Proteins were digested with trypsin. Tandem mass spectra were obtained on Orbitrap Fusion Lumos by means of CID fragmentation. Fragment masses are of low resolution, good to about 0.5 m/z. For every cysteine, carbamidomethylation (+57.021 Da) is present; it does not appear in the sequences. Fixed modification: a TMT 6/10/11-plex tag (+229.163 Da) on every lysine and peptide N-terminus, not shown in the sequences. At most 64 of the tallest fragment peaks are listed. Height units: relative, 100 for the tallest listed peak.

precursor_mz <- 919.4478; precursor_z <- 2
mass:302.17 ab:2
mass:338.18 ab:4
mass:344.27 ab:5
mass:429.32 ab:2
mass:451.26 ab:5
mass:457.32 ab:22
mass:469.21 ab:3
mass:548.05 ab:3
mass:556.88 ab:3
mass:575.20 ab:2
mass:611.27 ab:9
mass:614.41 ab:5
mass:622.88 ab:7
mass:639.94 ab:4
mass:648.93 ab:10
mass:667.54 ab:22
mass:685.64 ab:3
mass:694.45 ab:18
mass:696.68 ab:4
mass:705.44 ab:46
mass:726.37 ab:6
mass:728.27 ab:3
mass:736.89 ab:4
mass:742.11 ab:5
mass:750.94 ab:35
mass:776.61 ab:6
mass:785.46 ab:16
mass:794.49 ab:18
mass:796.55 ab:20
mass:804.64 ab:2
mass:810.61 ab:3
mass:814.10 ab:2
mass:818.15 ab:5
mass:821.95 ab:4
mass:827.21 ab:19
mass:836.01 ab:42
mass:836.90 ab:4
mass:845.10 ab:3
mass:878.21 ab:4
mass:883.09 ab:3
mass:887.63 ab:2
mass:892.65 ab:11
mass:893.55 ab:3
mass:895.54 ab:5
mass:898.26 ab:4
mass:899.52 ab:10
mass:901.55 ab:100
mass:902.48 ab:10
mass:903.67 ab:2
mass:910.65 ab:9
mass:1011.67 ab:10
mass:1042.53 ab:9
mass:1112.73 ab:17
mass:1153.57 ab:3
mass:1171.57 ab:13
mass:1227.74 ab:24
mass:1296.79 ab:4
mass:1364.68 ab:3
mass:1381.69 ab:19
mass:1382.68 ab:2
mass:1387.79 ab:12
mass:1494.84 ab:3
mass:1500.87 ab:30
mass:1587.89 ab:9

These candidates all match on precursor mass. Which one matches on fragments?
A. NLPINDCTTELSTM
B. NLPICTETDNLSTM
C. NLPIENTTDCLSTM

C, i.e. NLPIENTTDCLSTM. The b and y ion matches total 11 for A, 14 for B and 20 for C.

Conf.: very high, 99%
Annotation: 338.18 (y3), 344.27 (b1), 429.32 (a2), 451.26 (y4), 457.32 (b2), 611.27 (y5), 667.54 (b4), 726.37 (y6), 796.55 (b5), 892.65 (b6-H2O), 910.65 (b6), 1011.67 (b7), 1042.53 (y9), 1112.73 (b8), 1153.57 (y10-H2O), 1171.57 (y10), 1227.74 (b9), 1364.68 (y12-NH3), 1381.69 (y12), 1382.68 (y12+i), 1387.79 (b10), 1494.84 (y13), 1500.87 (b11), 1587.89 (b12)